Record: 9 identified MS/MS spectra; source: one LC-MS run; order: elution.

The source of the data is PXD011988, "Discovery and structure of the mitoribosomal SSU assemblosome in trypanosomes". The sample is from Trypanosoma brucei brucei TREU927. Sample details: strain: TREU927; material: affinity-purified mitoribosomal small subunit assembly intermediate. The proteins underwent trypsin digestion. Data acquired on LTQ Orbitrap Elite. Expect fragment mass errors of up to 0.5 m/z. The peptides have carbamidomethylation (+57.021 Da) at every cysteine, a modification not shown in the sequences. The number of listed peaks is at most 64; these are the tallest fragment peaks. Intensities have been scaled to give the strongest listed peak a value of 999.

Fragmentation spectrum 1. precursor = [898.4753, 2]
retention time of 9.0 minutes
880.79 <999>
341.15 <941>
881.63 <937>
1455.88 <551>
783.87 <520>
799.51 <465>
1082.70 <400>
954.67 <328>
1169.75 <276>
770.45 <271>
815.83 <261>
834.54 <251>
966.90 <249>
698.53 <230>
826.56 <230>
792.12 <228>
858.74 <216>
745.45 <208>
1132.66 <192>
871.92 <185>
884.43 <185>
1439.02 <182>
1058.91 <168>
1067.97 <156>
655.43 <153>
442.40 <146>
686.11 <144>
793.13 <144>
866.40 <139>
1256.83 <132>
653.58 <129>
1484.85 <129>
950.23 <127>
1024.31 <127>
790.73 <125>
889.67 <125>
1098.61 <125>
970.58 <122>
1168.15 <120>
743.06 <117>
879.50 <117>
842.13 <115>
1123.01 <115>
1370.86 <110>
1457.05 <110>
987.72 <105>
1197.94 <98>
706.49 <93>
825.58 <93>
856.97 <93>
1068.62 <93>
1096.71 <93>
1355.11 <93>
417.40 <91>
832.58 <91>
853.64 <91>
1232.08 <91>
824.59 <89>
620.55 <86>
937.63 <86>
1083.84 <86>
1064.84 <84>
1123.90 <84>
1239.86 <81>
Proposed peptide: VVINNSSQQQQQTPPK, probability 0.90
Fragment annotation: y3 at 341.15, y4 at 442.40, y6 at 698.53, y7 at 826.56, y8 at 954.67, y9 at 1082.70, y10 at 1169.75, y11 at 1256.83, y12 at 1370.86, y12++ at 686.11, y13 at 1484.85, y13++ at 743.06, y14++ at 799.51, b9 at 970.58, b10 at 1098.61, b13 at 1455.88, y8-NH3 at 937.63, b8-H2O at 824.59, b8-NH3 at 825.58, precursor-H2O++ at 889.67, y9 13C at 1083.84, b13 13C at 1457.05

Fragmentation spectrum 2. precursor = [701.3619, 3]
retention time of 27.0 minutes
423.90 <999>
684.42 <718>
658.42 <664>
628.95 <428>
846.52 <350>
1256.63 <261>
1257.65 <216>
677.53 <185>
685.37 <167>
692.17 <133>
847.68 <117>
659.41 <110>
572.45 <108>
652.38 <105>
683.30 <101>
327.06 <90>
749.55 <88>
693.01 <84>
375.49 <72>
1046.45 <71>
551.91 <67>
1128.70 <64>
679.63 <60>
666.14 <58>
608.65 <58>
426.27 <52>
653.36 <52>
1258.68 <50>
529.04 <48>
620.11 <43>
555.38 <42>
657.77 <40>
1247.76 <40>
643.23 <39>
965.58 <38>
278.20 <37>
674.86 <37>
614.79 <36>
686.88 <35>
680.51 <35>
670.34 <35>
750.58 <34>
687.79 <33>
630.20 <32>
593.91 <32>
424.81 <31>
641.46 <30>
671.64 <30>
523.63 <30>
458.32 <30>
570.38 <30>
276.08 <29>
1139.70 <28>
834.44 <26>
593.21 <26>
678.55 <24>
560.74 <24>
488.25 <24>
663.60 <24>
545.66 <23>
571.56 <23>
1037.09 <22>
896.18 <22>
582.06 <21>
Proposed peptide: ARLCEETGEPLPPPPPVSR, probability 0.99
Fragment annotation: y4 at 458.32, y5 at 555.38, y5++ at 278.20, y6 at 652.38, y6++ at 327.06, y7 at 749.55, y8 at 846.52, y8++ at 423.90, y10++ at 529.04, b9 at 1046.45, b10++ at 572.45, b11 at 1256.63, b11++ at 628.95, b12++ at 677.53, y6 13C at 653.36, y7 13C at 750.58, y8 13C at 847.68, b11 13C at 1257.65

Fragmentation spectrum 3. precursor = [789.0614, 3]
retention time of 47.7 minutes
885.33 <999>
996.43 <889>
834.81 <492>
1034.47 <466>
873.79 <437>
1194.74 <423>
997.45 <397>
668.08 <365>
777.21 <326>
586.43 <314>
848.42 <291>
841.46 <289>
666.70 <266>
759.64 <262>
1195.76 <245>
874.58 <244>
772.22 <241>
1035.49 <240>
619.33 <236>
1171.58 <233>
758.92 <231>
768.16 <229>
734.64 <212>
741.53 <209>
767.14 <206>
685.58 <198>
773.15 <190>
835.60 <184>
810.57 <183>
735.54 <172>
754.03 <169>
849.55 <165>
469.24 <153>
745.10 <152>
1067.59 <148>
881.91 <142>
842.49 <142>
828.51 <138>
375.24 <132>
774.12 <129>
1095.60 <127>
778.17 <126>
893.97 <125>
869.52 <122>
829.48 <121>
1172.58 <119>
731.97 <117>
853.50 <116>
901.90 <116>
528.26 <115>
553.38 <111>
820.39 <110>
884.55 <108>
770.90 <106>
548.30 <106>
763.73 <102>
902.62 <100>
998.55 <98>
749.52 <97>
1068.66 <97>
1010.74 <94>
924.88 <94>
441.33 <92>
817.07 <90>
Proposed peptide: RAQLPPAFDVVHWNDEDISR, probability 0.99
Fragment annotation: y3 at 375.24, y5 at 619.33, y7 at 848.42, y8 at 1034.47, y9 at 1171.58, y9++ at 586.43, y11++ at 685.58, b4 at 469.24, b10 at 1095.60, b11 at 1194.74, b12++ at 666.70, b13++ at 759.64, b15++ at 873.79, b8++ or a4 at 441.33, b10++ or b5-H2O at 548.30, b17++ or b9 at 996.43, y7 13C at 849.55, y8 13C at 1035.49, y9 13C at 1172.58, b11 13C at 1195.76

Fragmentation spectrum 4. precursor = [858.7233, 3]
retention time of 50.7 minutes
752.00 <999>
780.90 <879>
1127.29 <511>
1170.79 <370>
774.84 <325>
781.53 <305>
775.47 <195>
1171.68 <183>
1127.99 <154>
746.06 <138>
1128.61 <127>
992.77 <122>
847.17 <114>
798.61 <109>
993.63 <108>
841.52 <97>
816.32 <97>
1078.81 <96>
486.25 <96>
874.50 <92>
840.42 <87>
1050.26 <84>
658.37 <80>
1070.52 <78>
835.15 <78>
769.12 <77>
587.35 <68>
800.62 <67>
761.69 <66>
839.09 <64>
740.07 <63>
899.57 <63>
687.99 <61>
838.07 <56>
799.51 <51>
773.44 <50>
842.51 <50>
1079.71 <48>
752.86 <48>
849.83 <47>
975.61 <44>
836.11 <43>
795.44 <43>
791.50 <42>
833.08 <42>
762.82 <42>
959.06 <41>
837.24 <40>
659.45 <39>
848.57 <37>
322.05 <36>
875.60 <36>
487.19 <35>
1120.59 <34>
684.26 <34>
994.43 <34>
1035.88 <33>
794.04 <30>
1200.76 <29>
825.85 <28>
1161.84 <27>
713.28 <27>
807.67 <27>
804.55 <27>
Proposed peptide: YASPGDWEFFRNETTDATPVDR, probability 0.99
Fragment annotation: y4 at 486.25, y5 at 587.35, y6 at 658.37, y7 at 773.44, y8 at 874.50, y9 at 975.61, y12++ at 687.99, y14++ at 835.15, y15++ at 899.57, y16++ at 992.77, y17++ at 1050.26, y18++ at 1078.81, y19++ at 1127.29, y19+++ at 752.00, y20++ at 1170.79, y20+++ at 780.90, b3 at 322.05, b16++ at 959.06, y4 13C at 487.19, y6 13C at 659.45, y8 13C at 875.60

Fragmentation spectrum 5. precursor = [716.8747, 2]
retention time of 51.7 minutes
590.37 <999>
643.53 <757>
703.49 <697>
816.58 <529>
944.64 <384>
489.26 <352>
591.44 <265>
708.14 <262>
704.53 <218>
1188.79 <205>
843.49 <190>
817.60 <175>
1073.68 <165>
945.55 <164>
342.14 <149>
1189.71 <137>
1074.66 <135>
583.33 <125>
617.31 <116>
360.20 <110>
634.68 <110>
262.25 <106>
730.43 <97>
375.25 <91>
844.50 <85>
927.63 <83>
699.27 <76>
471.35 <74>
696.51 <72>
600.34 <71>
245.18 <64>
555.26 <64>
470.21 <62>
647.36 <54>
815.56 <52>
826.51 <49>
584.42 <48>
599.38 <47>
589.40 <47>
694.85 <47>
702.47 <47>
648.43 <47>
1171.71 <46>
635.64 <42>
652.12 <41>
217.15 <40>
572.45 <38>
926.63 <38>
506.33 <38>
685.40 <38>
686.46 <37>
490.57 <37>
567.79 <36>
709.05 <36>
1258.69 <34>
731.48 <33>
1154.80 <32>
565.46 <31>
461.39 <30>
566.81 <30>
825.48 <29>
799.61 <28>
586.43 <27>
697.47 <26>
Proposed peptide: FPDEQLITNLSR, probability 0.99
Fragment annotation: y2 at 262.25, y3 at 375.25, y5 at 590.37, y6 at 703.49, y7 at 816.58, y8 at 944.64, y9 at 1073.68, y10 at 1188.79, y11++ at 643.53, b3 at 360.20, b5 at 617.31, b6 at 730.43, b7 at 843.49, b11 at 1258.69, y5-H2O at 572.45, y6-H2O at 685.40, y7-NH3 at 799.61, y8-NH3 at 927.63, b3-H2O at 342.14, b5-H2O at 599.38, b5-NH3 at 600.34, b7-H2O at 825.48, b7-NH3 at 826.51, a2 at 217.15, a4 at 461.39, a5 at 589.40, a6 at 702.47, a7 at 815.56, b4 or y4 at 489.26, precursor-H2O++ at 708.14, y5 13C at 591.44, y6 13C at 704.53, b6 13C at 731.48, y7 13C at 817.60, b7 13C at 844.50, y8 13C at 945.55, y9 13C at 1074.66, y10 13C at 1189.71

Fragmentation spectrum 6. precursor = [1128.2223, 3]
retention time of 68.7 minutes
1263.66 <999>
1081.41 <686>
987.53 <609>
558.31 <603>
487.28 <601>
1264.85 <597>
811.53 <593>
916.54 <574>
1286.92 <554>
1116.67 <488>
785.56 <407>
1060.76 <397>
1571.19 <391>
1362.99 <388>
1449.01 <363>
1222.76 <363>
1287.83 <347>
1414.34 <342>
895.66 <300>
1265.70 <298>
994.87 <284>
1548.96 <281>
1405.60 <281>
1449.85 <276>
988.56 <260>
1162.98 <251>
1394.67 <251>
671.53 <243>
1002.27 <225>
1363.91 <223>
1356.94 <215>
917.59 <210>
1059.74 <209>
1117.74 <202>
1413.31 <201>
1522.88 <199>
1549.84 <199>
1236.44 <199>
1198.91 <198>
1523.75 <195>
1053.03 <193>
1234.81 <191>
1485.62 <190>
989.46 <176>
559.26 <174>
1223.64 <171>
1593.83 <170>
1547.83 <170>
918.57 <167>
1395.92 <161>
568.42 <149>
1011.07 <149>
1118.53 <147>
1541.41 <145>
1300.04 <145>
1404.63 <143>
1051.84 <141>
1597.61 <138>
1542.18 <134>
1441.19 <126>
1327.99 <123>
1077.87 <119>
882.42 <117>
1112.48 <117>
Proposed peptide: DKPSNVAVTFYGDGAANQGQVFEAMNIAALQR, probability 0.99
Fragment annotation: y4 at 487.28, y5 at 558.31, y6 at 671.53, y7 at 785.56, y8 at 916.54, y9 at 987.53, y10 at 1116.67, y11 at 1263.66, y12 at 1362.99, y14 at 1547.83, y16++ at 895.66, y21++ at 1081.41, y22++ at 1162.98, y23++ at 1236.44, y24++ at 1286.92, b8 at 811.53, b10 at 1059.74, b11 at 1222.76, b13 at 1394.67, b15 at 1522.88, b16 at 1593.83, b20++ at 1011.07, b21++ at 1060.76, b23++ at 1198.91, b25++ at 1300.04, b26++ at 1356.94, b27++ at 1413.31, b28++ at 1449.01, y5 13C at 559.26, y8 13C at 917.59, y9 13C at 988.56, y10 13C at 1117.74, b11 13C at 1223.64, y11 13C at 1264.85, y12 13C at 1363.91, b15 13C at 1523.75

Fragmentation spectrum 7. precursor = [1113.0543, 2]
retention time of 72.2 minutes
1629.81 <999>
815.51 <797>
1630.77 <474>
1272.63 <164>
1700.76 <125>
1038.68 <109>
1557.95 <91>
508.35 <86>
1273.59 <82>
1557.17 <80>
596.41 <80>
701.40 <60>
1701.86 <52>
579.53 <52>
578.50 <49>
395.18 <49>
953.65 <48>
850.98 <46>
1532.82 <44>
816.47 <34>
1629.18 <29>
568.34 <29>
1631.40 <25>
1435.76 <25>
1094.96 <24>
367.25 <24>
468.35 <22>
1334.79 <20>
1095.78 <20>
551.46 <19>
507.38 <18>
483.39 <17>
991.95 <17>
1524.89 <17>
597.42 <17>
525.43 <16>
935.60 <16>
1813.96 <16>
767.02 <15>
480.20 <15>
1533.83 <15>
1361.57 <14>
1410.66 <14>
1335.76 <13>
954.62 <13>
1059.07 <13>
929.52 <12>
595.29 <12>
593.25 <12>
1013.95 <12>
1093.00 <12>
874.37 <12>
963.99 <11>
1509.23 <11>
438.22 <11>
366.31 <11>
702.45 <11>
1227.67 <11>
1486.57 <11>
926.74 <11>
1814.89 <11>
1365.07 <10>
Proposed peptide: QGLLLAPPYPCAENPWGWR, probability 0.99
Fragment annotation: y5 at 701.40, y6 at 815.51, y10 at 1272.63, y11 at 1435.76, y12 at 1532.82, y13 at 1629.81, y14 at 1700.76, y14++ at 850.98, b6 at 596.41, b9 at 953.65, b4-NH3 at 395.18, b5-NH3 at 508.35, b6-H2O at 578.50, a6 at 568.34, b6 13C at 597.42, y5 13C at 702.45, y6 13C at 816.47, b9 13C at 954.62, y10 13C at 1273.59, y12 13C at 1533.83, y13 13C at 1630.77, y14 13C at 1701.86

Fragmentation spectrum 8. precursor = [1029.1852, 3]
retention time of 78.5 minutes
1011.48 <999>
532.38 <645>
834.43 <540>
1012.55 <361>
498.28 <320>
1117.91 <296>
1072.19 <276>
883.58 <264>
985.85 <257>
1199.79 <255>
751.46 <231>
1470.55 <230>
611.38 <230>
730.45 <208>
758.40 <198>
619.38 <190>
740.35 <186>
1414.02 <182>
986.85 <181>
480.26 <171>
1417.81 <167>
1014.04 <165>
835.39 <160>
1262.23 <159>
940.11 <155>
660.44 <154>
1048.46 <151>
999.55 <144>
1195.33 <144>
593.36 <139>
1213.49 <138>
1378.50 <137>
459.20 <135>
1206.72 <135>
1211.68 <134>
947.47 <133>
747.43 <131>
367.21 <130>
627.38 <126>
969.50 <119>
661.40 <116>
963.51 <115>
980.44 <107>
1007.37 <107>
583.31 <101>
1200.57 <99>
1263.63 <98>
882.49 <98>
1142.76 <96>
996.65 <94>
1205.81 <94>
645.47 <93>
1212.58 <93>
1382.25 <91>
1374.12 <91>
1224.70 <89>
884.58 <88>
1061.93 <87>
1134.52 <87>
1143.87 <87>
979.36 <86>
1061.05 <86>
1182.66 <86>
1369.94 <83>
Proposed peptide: LILNPTVTSDGAFSTDLEYTISQCGAALK, probability 0.90
Fragment annotation: y5 at 459.20, y6 at 619.38, y7 at 747.43, y8 at 834.43, y9 at 947.47, y10 at 1048.46, y11 at 1211.68, y26++ at 1374.12, b7 at 751.46, b12 at 1182.66, b26++ at 1378.50, b27++ at 1414.02, b28++ at 1470.55, y7-NH3 at 730.45, b20-H2O++ at 1061.05, y21++ or b21-H2O++ at 1117.91, y11 13C at 1212.58

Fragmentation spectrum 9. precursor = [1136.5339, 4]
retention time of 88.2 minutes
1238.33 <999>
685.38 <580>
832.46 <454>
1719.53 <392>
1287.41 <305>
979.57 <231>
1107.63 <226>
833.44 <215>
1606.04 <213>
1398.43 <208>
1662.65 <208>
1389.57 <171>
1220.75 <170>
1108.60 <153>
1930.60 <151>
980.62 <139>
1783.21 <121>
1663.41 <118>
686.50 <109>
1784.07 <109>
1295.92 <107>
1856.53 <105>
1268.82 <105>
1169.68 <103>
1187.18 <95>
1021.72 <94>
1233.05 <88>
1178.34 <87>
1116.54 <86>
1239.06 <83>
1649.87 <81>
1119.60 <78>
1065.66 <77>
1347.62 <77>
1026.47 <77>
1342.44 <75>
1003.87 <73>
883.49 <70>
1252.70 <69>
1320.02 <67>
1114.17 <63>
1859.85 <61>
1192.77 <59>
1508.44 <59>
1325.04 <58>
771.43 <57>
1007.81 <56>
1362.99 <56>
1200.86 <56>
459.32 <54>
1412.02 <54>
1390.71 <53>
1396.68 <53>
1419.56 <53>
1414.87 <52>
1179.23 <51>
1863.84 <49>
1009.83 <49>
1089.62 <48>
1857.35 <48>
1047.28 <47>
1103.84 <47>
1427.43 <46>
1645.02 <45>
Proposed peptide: TYSHPPQLTPTQLSFNDINSMYCVGNDELIQFFPEGLGGR, probability 0.90
Fragment annotation: y5 at 459.32, y7 at 685.38, y8 at 832.46, y9 at 979.57, y10 at 1107.63, y11 at 1220.75, b21++ at 1187.18, b22++ at 1268.82, b24++ at 1398.43, b28++ at 1606.04, b29++ at 1662.65, b31++ at 1783.21, b32++ at 1856.53, y10-H2O at 1089.62, b21-H2O++ at 1178.34, y7 13C at 686.50, y8 13C at 833.44, y9 13C at 980.62, y10 13C at 1108.60